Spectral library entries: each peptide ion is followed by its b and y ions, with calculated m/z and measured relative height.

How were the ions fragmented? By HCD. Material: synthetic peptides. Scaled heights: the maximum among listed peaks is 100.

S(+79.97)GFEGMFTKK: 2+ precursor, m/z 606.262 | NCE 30
840.428 -> I=100 [y7]; 711.386 -> I=61 [y6]; 372.096 -> I=17 [b3]; 147.113 -> I=16 [y1]; 522.763 -> I=13 [y9(2+)]; 376.255 -> I=12 [y3]; 494.252 -> I=12 [y8(2+)]; 523.324 -> I=12 [y4]
275.208 -> I=10 [y2]; 654.364 -> I=7 [y5]; 420.718 -> I=4 [y7(2+)]; 1044.518 -> I=4 [y9]; 987.497 -> I=3 [y8]; 558.160 -> I=2 [b5]

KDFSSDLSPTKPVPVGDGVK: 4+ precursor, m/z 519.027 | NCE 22
597.348 -> I=100 [y12(2+)]; 640.864 -> I=35 [y13(2+)]; 680.289 -> I=31 [b6]; 793.373 -> I=25 [b7]; 398.568 -> I=22 [y12(3+)]; 440.706 -> I=22 [b8(2+)]; 336.190 -> I=19 [y7(2+)]; 701.864 -> I=18 [b13(2+)]
671.372 -> I=15 [y7]; 475.251 -> I=13 [y5]; 427.578 -> I=10 [y13(3+)]; 880.405 -> I=9 [b8]; 574.320 -> I=7 [y6]; 867.493 -> I=7 [y9]; 397.190 -> I=6 [b7(2+)]; 652.330 -> I=4 [b12(2+)]
548.822 -> I=3 [y11(2+)]; 603.804 -> I=3 [b11(2+)]; 697.406 -> I=3 [y14(2+)]; 303.203 -> I=2 [y3]; 498.298 -> I=2 [y10(2+)]; 500.596 -> I=2 [b14(3+)]; 565.262 -> I=2 [b5]; 340.648 -> I=1 [b6(2+)]
478.230 -> I=1 [b4]

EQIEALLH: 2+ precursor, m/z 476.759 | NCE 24
582.325 -> I=100 [y5]; 695.409 -> I=88 [y6]; 453.282 -> I=67 [y4]; 348.208 -> I=32 [y6(2+)]; 156.077 -> I=31 [y1]; 258.108 -> I=30 [b2]; 382.245 -> I=27 [y3]; 269.161 -> I=24 [y2]
371.193 -> I=3 [b3]; 412.237 -> I=2 [y7(2+)]; 684.356 -> I=2 [b6]

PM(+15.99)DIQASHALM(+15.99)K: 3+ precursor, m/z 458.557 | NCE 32
484.219 -> I=100 [b9(2+)]; 147.113 -> I=80 [y1]; 473.206 -> I=70 [b4]; 478.269 -> I=70 [y4]; 565.287 -> I=65 [y10(2+)]; 448.700 -> I=61 [b8(2+)]; 245.095 -> I=59 [b2]; 601.265 -> I=55 [b5]
615.328 -> I=55 [y5]; 773.397 -> I=55 [y7]; 308.168 -> I=52 [y5(2+)]; 360.122 -> I=52 [b3]; 294.148 -> I=46 [y2]; 702.360 -> I=40 [y6]; 407.232 -> I=39 [y3]; 540.761 -> I=37 [b10(2+)]
507.774 -> I=31 [y9(2+)]; 638.805 -> I=27 [y11(2+)]; 451.232 -> I=22 [y8(2+)]; 672.302 -> I=22 [b6]; 351.684 -> I=19 [y6(2+)]; 901.456 -> I=17 [y8]; 759.334 -> I=16 [b7]; 387.202 -> I=15 [y7(2+)]
614.278 -> I=8 [b11(2+)]; 1014.540 -> I=5 [y9]

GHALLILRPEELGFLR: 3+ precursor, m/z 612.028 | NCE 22
820.498 -> I=100 [y14(2+)]; 195.088 -> I=48 [b2]; 784.980 -> I=48 [y13(2+)]; 728.438 -> I=39 [y12(2+)]; 671.896 -> I=30 [y11(2+)]; 266.125 -> I=29 [b3]; 437.785 -> I=24 [b8(2+)]; 615.354 -> I=19 [y10(2+)]
379.209 -> I=15 [b4]; 492.293 -> I=14 [y4]; 558.812 -> I=13 [y9(2+)]; 960.515 -> I=9 [y8]; 605.377 -> I=8 [y5]; 718.461 -> I=5 [b7]; 480.761 -> I=2 [y8(2+)]; 175.119 -> I=1 [y1]
550.832 -> I=1 [b10(2+)]